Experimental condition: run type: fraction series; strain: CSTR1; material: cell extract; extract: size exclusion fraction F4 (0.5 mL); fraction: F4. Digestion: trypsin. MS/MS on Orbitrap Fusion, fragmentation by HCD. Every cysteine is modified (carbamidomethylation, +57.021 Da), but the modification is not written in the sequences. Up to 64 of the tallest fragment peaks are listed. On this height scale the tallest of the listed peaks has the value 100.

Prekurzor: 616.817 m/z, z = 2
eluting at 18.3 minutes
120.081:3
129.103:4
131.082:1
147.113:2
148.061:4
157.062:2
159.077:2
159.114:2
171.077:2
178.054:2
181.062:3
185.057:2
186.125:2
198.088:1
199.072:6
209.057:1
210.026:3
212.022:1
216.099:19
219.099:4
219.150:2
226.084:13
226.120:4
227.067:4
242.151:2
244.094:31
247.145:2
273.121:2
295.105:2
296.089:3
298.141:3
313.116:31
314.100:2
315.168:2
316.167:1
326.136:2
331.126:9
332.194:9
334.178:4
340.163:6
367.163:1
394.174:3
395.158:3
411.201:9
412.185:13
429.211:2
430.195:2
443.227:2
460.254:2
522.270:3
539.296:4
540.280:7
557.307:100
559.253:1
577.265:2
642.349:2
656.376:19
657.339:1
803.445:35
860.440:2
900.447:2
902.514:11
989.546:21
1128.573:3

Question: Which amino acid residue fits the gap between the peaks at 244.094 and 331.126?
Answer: The observed gap, 87.032, agrees with the residue mass of serine (S), 87.032.

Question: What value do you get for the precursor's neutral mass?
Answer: Applying (m/z − 1.00728) × 2 yields 1231.619 Da.

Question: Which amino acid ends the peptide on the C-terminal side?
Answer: It is lysine (K).

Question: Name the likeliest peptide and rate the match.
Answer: NESVFVPQNAK (99%)

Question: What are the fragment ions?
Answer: [(557.307, "y5"), (803.445, "y7"), (313.116, "b3-H2O"), (244.094, "b2"), (989.546, "y9"), (216.099, "a2"), (656.376, "y6"), (226.084, "b2-H2O"), (412.185, "b4-H2O"), (902.514, "y8"), (331.126, "b3"), (332.194, "y3"), (411.201, "internal PQNA"), (540.280, "y5-NH3"), (340.163, "internal PQN"), (226.120, "internal PQ"), (129.103, "y1-H2O"), (334.178, "internal SVF"), (227.067, "b2-NH3"), (120.081, "imm(F)"), (314.100, "b3-NH3"), (247.145, "internal VF"), (219.150, "internal VF-CO"), (315.168, "y3-NH3"), (577.265, "b5"), (430.195, "b4"), (460.254, "y4"), (147.113, "y1"), (443.227, "y4-NH3"), (316.167, "internal SVF-H2O"), (559.253, "b5-H2O")]

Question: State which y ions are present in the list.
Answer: y1, y3, y4, y5, y6, y7, y8 and y9.

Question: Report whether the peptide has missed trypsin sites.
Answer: Missed cleavages: none.